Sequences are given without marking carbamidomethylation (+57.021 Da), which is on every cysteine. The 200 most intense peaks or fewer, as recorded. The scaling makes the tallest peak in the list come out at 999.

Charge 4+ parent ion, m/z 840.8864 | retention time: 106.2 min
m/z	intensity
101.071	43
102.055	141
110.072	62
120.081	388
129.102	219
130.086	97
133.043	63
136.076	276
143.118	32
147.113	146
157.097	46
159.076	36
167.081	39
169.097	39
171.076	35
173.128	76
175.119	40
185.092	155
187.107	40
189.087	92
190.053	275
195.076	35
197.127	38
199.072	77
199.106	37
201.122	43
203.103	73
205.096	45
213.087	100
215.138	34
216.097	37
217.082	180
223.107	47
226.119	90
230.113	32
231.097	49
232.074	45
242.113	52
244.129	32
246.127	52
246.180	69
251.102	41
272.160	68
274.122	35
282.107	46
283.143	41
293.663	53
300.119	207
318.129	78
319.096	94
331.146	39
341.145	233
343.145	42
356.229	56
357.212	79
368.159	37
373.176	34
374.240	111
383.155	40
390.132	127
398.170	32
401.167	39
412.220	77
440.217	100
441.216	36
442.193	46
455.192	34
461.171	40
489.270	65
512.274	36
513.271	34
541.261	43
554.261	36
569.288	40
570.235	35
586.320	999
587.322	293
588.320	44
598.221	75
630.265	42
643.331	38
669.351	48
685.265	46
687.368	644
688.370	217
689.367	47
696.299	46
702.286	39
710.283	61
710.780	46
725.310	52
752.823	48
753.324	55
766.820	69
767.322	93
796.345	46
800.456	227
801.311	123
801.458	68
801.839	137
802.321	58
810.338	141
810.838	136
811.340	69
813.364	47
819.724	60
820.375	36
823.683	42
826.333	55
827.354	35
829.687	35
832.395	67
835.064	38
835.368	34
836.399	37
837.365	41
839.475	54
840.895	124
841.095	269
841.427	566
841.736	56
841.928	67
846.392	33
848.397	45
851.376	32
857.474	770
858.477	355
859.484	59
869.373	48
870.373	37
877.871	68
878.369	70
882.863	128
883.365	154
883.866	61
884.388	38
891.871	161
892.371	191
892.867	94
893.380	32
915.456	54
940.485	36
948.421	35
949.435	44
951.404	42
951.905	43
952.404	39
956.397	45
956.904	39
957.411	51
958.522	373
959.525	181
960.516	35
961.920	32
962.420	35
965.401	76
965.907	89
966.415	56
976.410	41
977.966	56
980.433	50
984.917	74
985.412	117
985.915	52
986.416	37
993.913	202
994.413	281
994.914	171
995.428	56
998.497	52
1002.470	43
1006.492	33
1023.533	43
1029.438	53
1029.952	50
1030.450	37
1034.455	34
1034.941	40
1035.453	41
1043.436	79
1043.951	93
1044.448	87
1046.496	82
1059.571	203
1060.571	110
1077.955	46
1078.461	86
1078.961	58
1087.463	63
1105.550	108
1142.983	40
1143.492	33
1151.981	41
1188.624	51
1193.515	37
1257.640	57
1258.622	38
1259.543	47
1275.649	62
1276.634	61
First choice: (+42.01)-M(+15.99)EAAHSKSTEECLSYFGVSETTGLTPDQVK (confidence 0.99)
Modifications: acetylation on the N-terminus and oxidation on M1
Precursor mass error: -0.3 ppm
Matched intensity: 72%
Cleavages seen: 26 of 29
Source protein: Sarcoplasmic/endoplasmic reticulum calcium ATPase 1 (Atp2a1, Q8R429)
Species: Mus musculus
Residues the ladder does not order: S8-E11
Peak assignments:
immonium Q: 101.071
immonium E: 102.055
immonium H: 110.072
immonium F: 120.081
y1-H2O: 129.102
y1-NH3: 130.086
immonium C(cam): 133.043
immonium Y: 136.076
y1: 147.113
internal GV: 157.097
internal TG: 159.076
internal VS-H2O: 169.097
internal ST-H2O: 171.076
internal LS-CO: 173.128
internal PD-CO: 185.092
internal VS: 187.107
internal ST: 189.087
b1: 190.053
internal LT-H2O: 197.127
internal SE-H2O: 199.072
internal TP: 199.106
internal LS: 201.122
internal TT: 203.103
internal FG: 205.096
internal PD: 213.087
internal LT: 215.138
internal SE: 217.082
internal SY-CO: 223.107
internal GVS-H2O: 226.119
internal TE: 231.097
internal GVS: 244.129
internal CL-CO: 246.127
y2: 246.180
internal SY: 251.102
internal TGL: 272.160
internal CL: 274.122
y5++: 293.663
internal STE-H2O: 300.119
internal STE: 318.129
b2: 319.096
internal PDQ: 341.145
y3-H2O: 356.229
y3-NH3: 357.212
internal YFG: 368.159
y3: 374.240
b3: 390.132
b7-H2O++: 398.170
internal PDQV: 440.217
internal PDQV 13C: 441.216
internal TPDQ: 442.193
internal SYFG: 455.192
b4: 461.171
y4: 489.270
y5-NH3: 569.288
a5: 570.235
y5: 586.320
y5 13C: 587.322
y5 13C2: 588.320
b5: 598.221
b11++: 630.265
y6-H2O: 669.351
b6: 685.265
y6: 687.368
y6 13C: 688.370
y6 13C2: 689.367
b12++: 710.283
b12++ 13C: 710.780
b13++: 766.820
b13++ 13C: 767.322
y7: 800.456
y7 13C: 801.458
b14++: 810.338
b14++ 13C: 810.838
b14++ 13C2: 811.340
b7: 813.364
b22+++: 835.368
y8: 857.474
y8 13C: 858.477
y8 13C2: 859.484
b15-H2O++: 882.863
b8-NH3: 883.365
b15++: 891.871
b15++ 13C: 892.371
b15++ 13C2: 892.867
b16-H2O++: 956.397
b16-H2O++ 13C: 956.904
b16-H2O++ 13C2: 957.411
y9: 958.522
y9 13C: 959.525
b16++: 965.401
b16++ 13C: 965.907
b16++ 13C2: 966.415
b17-H2O++: 984.917
b17-NH3++: 985.412
b17-NH3++ 13C: 985.915
b17-NH3++ 13C2: 986.416
b17++: 993.913
b17++ 13C: 994.413
b17++ 13C2: 994.914
b18-H2O++: 1034.455
b18-NH3++: 1034.941
b18++: 1043.436
y10: 1059.571
y10 13C: 1060.571
b19-H2O++: 1077.955
b19-NH3++: 1078.461
b19-NH3++ 13C: 1078.961
b20-NH3++: 1142.983
b20-NH3++ 13C: 1143.492
y11: 1188.624
b21-NH3++: 1193.515
y12-H2O: 1257.640
y12-NH3: 1258.622
y12: 1275.649

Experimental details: Species: Mus musculus. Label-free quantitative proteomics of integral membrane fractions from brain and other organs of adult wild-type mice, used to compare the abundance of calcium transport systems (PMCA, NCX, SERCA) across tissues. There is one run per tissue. Sample conditions: genotype: wild type; material: skeletal muscle; extract: integral membrane fraction (carbonate-extracted); time: adult. The protease here was trypsin.